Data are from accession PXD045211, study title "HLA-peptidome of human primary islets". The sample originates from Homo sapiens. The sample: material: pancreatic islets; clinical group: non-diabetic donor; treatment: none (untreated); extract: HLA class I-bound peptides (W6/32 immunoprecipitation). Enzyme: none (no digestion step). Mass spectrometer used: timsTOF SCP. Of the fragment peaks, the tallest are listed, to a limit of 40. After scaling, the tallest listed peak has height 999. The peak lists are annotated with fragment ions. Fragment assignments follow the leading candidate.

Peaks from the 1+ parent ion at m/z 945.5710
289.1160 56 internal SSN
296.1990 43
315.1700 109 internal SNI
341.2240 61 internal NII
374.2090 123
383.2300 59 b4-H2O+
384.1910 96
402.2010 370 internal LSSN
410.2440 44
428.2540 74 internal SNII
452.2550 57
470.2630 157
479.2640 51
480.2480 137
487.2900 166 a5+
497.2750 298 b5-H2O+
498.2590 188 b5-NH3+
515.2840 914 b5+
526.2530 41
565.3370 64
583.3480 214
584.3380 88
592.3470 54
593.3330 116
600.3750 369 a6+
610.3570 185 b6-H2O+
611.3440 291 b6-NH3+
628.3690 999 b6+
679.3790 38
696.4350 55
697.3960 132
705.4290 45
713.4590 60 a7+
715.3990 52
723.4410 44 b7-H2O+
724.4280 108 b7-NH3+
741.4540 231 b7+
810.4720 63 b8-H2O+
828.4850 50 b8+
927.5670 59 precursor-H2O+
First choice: ILSSNIISV (confident)
Formula: C42H76N10O14; Precursor mass error: +10.0 ppm; Share of listed intensity explained: 75%; Backbone bonds with an ion: 4 of 8; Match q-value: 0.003; Protein match: Choline transporter-like protein 4 (SLC44A4, Q53GD3); Precursor neutral mass: 944.564 Da; Order taken from the database: I1-N5